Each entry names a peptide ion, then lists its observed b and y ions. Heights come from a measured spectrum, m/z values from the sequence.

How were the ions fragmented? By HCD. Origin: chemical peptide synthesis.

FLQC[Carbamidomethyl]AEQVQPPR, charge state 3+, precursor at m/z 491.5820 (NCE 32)
175.119	83	y1
185.116	17	y3 2+
261.160	65	b2
272.172	30	y2
369.224	100	y3
389.218	26	b3
427.230	1	y7 2+
497.283	45	y4
549.249	17	b4
596.352	21	y5
620.286	11	b5
663.335	21	y11 2+
724.410	7	y6
749.329	7	b6
877.387	7	b7
976.456	1	b8

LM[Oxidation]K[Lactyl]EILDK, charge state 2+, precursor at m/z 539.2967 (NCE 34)
147.113	55	y1
261.127	24	b2
262.140	47	y2
375.224	41	y3
461.243	16	b3
482.755	24	y7 2+
488.308	22	y4
590.285	16	b4
617.350	36	y5
703.370	6	b5
817.467	100	y6
964.502	44	y7

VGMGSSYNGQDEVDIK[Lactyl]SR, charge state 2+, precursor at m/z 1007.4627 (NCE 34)
175.119	42	y1
262.151	23	y2
462.267	53	y3
575.351	68	y4
690.378	52	y5
789.446	22	y6
918.489	40	y7
1033.516	60	y8
1161.575	11	y9
1218.596	100	y10
1332.639	85	y11
1495.702	40	y12
1582.734	26	y13
1669.766	12	y14

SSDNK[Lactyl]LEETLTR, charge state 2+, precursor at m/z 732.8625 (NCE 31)
175.071	12	b2
175.119	32	y1
276.167	15	y2
290.098	8	b3
389.251	16	y3
404.141	15	b4
490.298	26	y4
531.295	2	y8 2+
588.317	3	y9 2+
595.283	4	b10 2+
604.257	28	b5
619.341	36	y5
717.341	2	b6
748.384	100	y6
846.384	2	b7
861.468	80	y7
975.427	1	b8
1061.584	12	y8
1175.627	9	y9
1290.654	6	y10

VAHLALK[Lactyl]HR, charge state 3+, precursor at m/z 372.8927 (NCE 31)
156.593	15	y2 2+
171.113	14	b2
175.119	100	y1
246.650	1	b5 2+
256.651	10	y3 2+
308.172	20	b3
312.178	38	y2
313.193	14	y4 2+
348.711	18	y5 2+
405.253	28	y6 2+
421.256	7	b4
473.783	51	y7 2+
492.293	14	b5
509.301	30	y8 2+
512.294	31	y3
605.377	4	b6
625.378	12	y4
696.415	46	y5
805.493	2	b7
809.499	29	y6

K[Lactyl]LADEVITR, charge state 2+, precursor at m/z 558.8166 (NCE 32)
175.119	44	y1
276.167	11	y2
314.207	23	b2
315.161	5	b5 2+
385.245	16	b3
389.251	10	y3
421.237	1	b7 2+
458.759	1	y8 2+
471.761	1	b8 2+
488.319	21	y4
617.362	21	y5
629.314	1	b5
732.389	26	y6
803.426	100	y7
916.510	27	y8
942.514	1	b8

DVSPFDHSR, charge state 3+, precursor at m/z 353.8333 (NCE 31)
175.119	8	y1
200.109	4	y3 2+
215.103	15	b2
257.622	4	y4 2+
262.151	11	y2
302.135	2	b3
331.156	20	y5 2+
379.683	71	y6 2+
399.210	30	y3
423.199	100	y7 2+
472.733	1	y8 2+
514.237	34	y4
661.305	45	y5
758.358	4	y6
845.390	1	y7